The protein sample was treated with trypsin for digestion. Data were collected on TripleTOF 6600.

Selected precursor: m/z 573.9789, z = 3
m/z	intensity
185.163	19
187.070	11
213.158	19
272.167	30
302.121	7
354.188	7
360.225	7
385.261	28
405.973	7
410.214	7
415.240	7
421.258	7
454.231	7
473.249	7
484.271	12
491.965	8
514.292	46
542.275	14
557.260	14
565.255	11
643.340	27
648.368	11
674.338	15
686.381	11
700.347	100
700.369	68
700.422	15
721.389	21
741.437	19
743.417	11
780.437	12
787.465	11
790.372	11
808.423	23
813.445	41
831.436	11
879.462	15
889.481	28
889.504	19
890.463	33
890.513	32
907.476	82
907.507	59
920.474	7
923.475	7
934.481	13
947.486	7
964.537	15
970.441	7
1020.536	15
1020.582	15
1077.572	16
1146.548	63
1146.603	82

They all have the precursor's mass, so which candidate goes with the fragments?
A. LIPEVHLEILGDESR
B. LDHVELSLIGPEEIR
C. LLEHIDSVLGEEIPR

Candidate C. Tally of matched b and y ions: 0 for A, 6 for B and 10 for C.

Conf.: almost certain
Peak annotations: y(2) 272.167, y(3) 385.261, y(4) 514.292, y(5) 643.340, y(12)-NH3++ 674.338, y(6) 700.369, b(6) 721.389, b(7) 808.423, y(7) 813.445, b(8)-H2O 889.481, b(8) 907.476, b(9) 1020.582